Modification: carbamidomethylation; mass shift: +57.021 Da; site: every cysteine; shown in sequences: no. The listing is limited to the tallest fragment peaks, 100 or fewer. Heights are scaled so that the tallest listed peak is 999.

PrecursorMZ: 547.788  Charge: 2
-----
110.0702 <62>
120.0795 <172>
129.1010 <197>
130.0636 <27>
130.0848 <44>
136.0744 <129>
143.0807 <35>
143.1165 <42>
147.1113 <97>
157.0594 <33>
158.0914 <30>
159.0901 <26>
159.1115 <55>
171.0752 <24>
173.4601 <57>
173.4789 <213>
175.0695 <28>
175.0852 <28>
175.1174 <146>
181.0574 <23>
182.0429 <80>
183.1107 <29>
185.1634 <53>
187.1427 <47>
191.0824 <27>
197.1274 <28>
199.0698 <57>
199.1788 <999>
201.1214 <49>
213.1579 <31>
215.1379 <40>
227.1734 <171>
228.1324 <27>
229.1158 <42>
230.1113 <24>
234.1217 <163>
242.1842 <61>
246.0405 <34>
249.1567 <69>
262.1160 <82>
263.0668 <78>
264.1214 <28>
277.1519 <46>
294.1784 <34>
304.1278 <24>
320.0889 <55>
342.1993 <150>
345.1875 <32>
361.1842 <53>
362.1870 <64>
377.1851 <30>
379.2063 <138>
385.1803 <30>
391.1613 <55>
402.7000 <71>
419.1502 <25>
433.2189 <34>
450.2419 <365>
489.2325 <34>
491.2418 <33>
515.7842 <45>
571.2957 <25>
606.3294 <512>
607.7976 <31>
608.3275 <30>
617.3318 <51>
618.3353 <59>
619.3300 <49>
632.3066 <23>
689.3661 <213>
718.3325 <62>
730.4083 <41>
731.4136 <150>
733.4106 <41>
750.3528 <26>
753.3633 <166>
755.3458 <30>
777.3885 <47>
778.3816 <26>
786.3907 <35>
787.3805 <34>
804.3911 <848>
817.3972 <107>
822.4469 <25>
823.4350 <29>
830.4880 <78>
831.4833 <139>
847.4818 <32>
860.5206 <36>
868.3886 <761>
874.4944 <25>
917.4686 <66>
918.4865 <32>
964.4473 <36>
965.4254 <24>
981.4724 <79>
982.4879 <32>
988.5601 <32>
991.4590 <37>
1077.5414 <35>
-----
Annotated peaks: y1 at 175.1174, y3 at 379.2063, y4 at 450.2419, y6 at 606.3294, y7 at 753.3633, y7²⁺ at 377.1851, y8 at 868.3886, y9 at 981.4724, y9²⁺ at 491.2418, b2 at 227.1734, b3 at 342.1993, b4 at 489.2325, y1-NH3 at 158.0914, y4-NH3 at 433.2189, y7-CH4SO at 689.3661, y7-CH4SO²⁺ at 345.1875, y8-CH4SO at 804.3911, y9-NH3 at 964.4473, a2 at 199.1788, parent-CH4SO²⁺ at 515.7842, internal-ID-CO at 201.1214, internal-GVA at 228.1324, internal-ID at 229.1158, internal-DM(ox) at 263.0668, internal-M(ox)GV at 304.1278, internal-DM(ox)G at 320.0889, F immonium at 120.0795
Peptide: LIDM(ox)GVAGFR
Match probability: 0.99
Also possible: none found
Modifications: oxidation on M4 | Elemental formula: C48H79N13O14S | Calculated monoisotopic mass: 1093.5590 Da | Intensity explained: 58% | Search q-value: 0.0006

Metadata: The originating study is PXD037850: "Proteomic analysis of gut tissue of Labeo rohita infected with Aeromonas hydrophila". This sample is of Labeo rohita origin. Sample details: material: intestine tissue; treatment: vehicle (PBS injection); time: 48 hours post infection. The digest was prepared with trypsin. Recorded with HCD fragmentation (instrument: Orbitrap Fusion).